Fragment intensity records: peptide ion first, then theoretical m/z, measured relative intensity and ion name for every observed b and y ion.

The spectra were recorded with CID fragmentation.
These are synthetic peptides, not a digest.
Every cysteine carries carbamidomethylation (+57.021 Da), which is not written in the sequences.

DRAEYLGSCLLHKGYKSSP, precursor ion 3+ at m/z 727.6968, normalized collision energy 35
* 209.62		1 y4++
* 272.14		1 b2+
* 290.13		1 y3+
* 291.15		1 y5++
* 318.14		1 b5++
* 343.17		1 b3+
* 374.68		1 b6++
* 403.20		1 b7++
* 418.23		2 y4+
* 446.71		2 b8++
* 452.24		4 y8++
* 472.22		5 b4+
* 508.78		1 y9++
* 526.73		2 b9++
* 565.32		4 y10++
* 581.29		3 y5+
* 583.27		4 b10++
* 635.28		5 b5+
* 638.31		15 y6+
* 645.34		8 y11++
* 688.85		100 y12++
* 708.34		14 b12++
* 717.36		8 y13++
* 748.36		5 b6+
* 766.41		10 y7+
* 772.39		14 b13++
* 773.91		2 y14++
* 800.90		3 b14++
* 805.38		4 b7+
* 855.44		3 y15++
* 882.43		17 b15++
* 892.42		3 b8+
* 903.47		13 y8+
* 946.48		35 b16++
* 955.48		9 y17++
* 989.99		9 b17++
* 1016.55		7 y9+
* 1033.51		26 b18++
* 1033.53		26 y18++
* 1052.45		5 b9+
* 1129.64		2 y10+
* 1165.53		7 b10+
* 1278.61		8 b11+
* 1415.67		1 b12+

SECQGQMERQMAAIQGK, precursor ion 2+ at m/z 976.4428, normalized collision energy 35
* 332.19		20 y3+
* 377.11		3 b3+
* 445.28		32 y4+
* 501.78		3 y9++
* 505.17		1 b4+
* 516.31		22 y5+
* 553.72		2 b9++
* 562.19		3 b5+
* 566.30		2 y10++
* 587.35		23 y6+
* 617.75		7 b10++
* 683.27		4 b11++
* 690.25		9 b6+
* 718.39		18 y7+
* 718.79		18 b12++
* 724.36		7 y13++
* 754.31		30 b13++
* 788.39		7 y14++
* 810.85		7 b14++
* 821.29		3 b7+
* 846.45		5 y8+
* 868.41		52 y15++
* 874.88		12 b15++
* 903.39		10 b16++
* 950.33		15 b8+
* 1002.55		29 y9+
* 1106.44		17 b9+
* 1131.59		14 y10+
* 1234.49		13 b10+
* 1262.63		15 y11+
* 1365.53		37 b11+
* 1390.69		4 y12+
* 1436.57		53 b12+
* 1447.71		11 y13+
* 1507.61		58 b13+
* 1575.77		1 y14+
* 1620.69		100 b14+
* 1735.80		1 y15+
* 1748.75		28 b15+
* 1805.77		4 b16+

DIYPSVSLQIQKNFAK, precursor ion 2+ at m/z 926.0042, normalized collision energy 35
* 365.22		1 y3+
* 392.18		1 b3+
* 479.26		4 y4+
* 489.23		1 b4+
* 545.32		1 y9++
* 576.27		1 b5+
* 588.84		2 y10++
* 607.36		4 y5+
* 638.37		2 y11++
* 675.33		1 b6+
* 681.89		2 y12++
* 686.88		1 b12++
* 730.42		100 y13++
* 735.41		6 y6+
* 743.90		1 b13++
* 762.37		1 b7+
* 811.95		41 y14++
* 817.43		2 b14++
* 848.50		8 y7+
* 852.95		1 b15++
* 868.49		17 y15++
* 875.45		1 b8+
* 976.56		8 y8+
* 1003.51		1 b9+
* 1089.64		7 y9+
* 1116.59		2 b10+
* 1176.67		28 y10+
* 1244.65		1 b11+
* 1275.74		4 y11+
* 1362.77		4 y12+
* 1372.75		1 b12+
* 1459.83		23 y13+
* 1486.79		1 b13+
* 1622.89		1 y14+
* 1633.86		2 b14+
* 1704.90		2 b15+

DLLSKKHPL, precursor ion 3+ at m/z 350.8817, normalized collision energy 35
* 132.10		1 y1+
* 229.12		17 b2+
* 229.15		17 y2+
* 247.66		1 y4++
* 279.17		1 b5++
* 311.71		1 y5++
* 342.20		2 b3+
* 343.22		1 b6++
* 355.22		3 y6++
* 366.21		1 y3+
* 411.75		100 b7++
* 411.76		100 y7++
* 429.23		1 b4+
* 460.27		1 b8++
* 468.31		4 y8++
* 494.31		1 y4+
* 557.33		1 b5+
* 622.40		1 y5+
* 685.42		1 b6+
* 709.44		1 y6+
* 822.48		1 b7+
* 822.52		1 y7+

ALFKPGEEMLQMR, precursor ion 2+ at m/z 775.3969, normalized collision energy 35
* 306.16		1 y2+
* 332.20		4 b3+
* 372.21		1 b7++
* 404.20		1 y6++
* 434.22		1 y3+
* 436.73		1 b8++
* 460.29		2 b4+
* 497.23		1 y8++
* 502.25		1 b9++
* 545.75		3 y9++
* 547.30		2 y4+
* 557.34		2 b5+
* 609.80		17 y10++
* 614.37		1 b6+
* 678.34		3 y5+
* 683.34		12 y11++
* 688.34		2 b12++
* 743.41		15 b7+
* 807.39		4 y6+
* 872.45		2 b8+
* 936.43		2 y7+
* 993.45		4 y8+
* 1003.49		1 b9+
* 1090.50		100 y9+
* 1116.58		1 b10+
* 1218.60		3 y10+
* 1244.63		1 b11+
* 1365.67		1 y11+
* 1375.67		1 b12+

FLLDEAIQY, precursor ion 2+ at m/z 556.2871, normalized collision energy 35
* 182.08		53 y1+
* 261.16		9 b2+
* 310.14		46 y2+
* 374.24		9 b3+
* 423.22		24 y3+
* 489.27		16 b4+
* 494.26		22 y4+
* 618.31		21 b5+
* 623.30		5 y5+
* 689.35		31 b6+
* 738.33		5 y6+
* 802.43		75 b7+
* 851.41		2 y7+
* 930.49		100 b8+

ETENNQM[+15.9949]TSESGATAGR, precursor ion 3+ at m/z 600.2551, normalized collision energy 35
* 175.12		4 y1+
* 231.10		9 b2+
* 232.14		20 y2+
* 238.13		3 y5++
* 303.18		20 y3+
* 310.16		9 y7++
* 360.14		10 b3+
* 374.68		6 y8++
* 404.23		71 y4+
* 418.20		12 y9++
* 468.72		24 y10++
* 474.18		37 b4+
* 475.26		58 y5+
* 532.28		98 y6+
* 542.24		40 y11++
* 606.27		2 y12++
* 619.32		100 y7+
* 663.29		23 y13++
* 716.28		17 b6+
* 748.36		46 y8+
* 784.83		15 y15++
* 835.36		20 y16++
* 835.39		20 y9+
* 863.32		18 b7+
* 936.44		3 y10+
* 964.37		31 b8+
* 1180.44		8 b10+
* 1267.47		3 b11+
* 1324.50		1 b12+
* 1325.58		1 y13+

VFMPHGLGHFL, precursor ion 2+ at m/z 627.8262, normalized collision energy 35
* 247.14		34 b2+
* 279.17		10 y2+
* 322.18		1 y6++
* 335.16		1 b6++
* 378.18		7 b3+
* 390.71		38 y7++
* 416.23		2 y3+
* 420.22		1 b8++
* 439.24		33 y8++
* 473.25		11 y4+
* 475.24		4 b4+
* 488.74		21 b9++
* 504.76		59 y9++
* 562.28		90 b10++
* 578.29		27 y10++
* 586.33		8 y5+
* 612.30		11 b5+
* 643.36		16 y6+
* 669.32		3 b6+
* 780.42		12 y7+
* 782.40		11 b7+
* 839.42		4 b8+
* 877.47		100 y8+
* 976.48		17 b9+
* 1008.51		20 y9+
* 1123.55		5 b10+
* 1155.58		1 y10+